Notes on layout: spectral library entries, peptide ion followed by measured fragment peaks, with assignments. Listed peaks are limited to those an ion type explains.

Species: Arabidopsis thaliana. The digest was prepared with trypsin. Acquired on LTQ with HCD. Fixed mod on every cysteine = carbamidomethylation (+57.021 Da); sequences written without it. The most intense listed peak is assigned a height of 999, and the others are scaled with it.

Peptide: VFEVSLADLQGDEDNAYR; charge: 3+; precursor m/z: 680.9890
939.3772(999) (y8)
219.1488(565) (a2)
376.1853(465) (b3)
247.1436(437) (b2)
120.0808(398) (imm F)
201.1228(353) (int(SL))
523.2615(307) (y4)
767.3287(279) (y6)
173.1281(241) (int(SL-CO))
1050.4102(238) (y9-NH3)
638.2869(233) (y5)
101.0711(222) (imm Q)
1067.4351(208) (y9)
175.1186(198) (y1)
277.1175(181) (int(FE))
882.3575(170) (y7)
338.1804(166) (y2)
525.2128(151) (y9-H2O^2+)
861.4318(136) (b8)
387.1850(132) (int(SLAD))
475.2537(132) (b4)
229.1177(125) (int(EV))
300.1551(117) (int(LAD))
242.1484(111) (int(LQ))
657.3516(110) (b6-H2O)
409.2174(104) (y3)
675.3683(68) (b6)
544.2703(66) (b5-H2O)
749.3177(65) (y6-H2O)
187.0700(65) (int(AD))
1295.5513(61) (y11)
Confidence in the match: secure, 99%

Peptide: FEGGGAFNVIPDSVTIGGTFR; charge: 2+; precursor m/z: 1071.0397
1149.5881(999) (y11)
1262.6721(311) (y12)
937.5103(134) (y9)
537.2775(126) (y5)
1475.7863(107) (y14)
879.3968(106) (b9)
120.0808(105) (imm F)
763.2972(73) (b8-NH3)
751.4096(73) (y7)
1361.7379(73) (y13)
519.2160(70) (b6)
175.1190(69) (y1)
501.2064(65) (b6-H2O)
862.3706(62) (b9-NH3)
1622.8645(56) (y15)
361.1870(54) (int(FNV))
491.2217(53) (a6)
390.1776(50) (int(GAFN))
992.4783(47) (b10)
277.1175(44) (b2)
Confidence in the match: secure, 99%

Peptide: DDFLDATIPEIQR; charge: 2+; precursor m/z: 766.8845
120.0808(999) (imm F)
642.3563(615) (y5)
378.1290(284) (b3)
1042.5498(276) (y9)
175.1188(233) (y1)
856.4887(197) (y7)
927.5272(158) (y8)
102.0552(157) (imm E)
755.4440(141) (y6)
Confidence in the match: secure, 99%

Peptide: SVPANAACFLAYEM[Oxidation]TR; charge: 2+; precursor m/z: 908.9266
136.0753(999) (imm Y)
283.1396(943) (int(PAN))
354.1759(660) (int(PANA))
815.8710(577) (y14^2+)
786.3434(576) (y6)
169.0971(556) (b2-H2O)
1206.5276(548) (y9)
159.1125(532) (a2)
120.0807(480) (imm F)
1277.5607(451) (y10)
715.2984(441) (y5)
1046.4984(427) (y8)
425.2139(409) (int(PANAA))
899.4261(397) (y7)
552.2435(371) (y4)
175.1191(324) (y1)
Confidence in the match: secure, 99%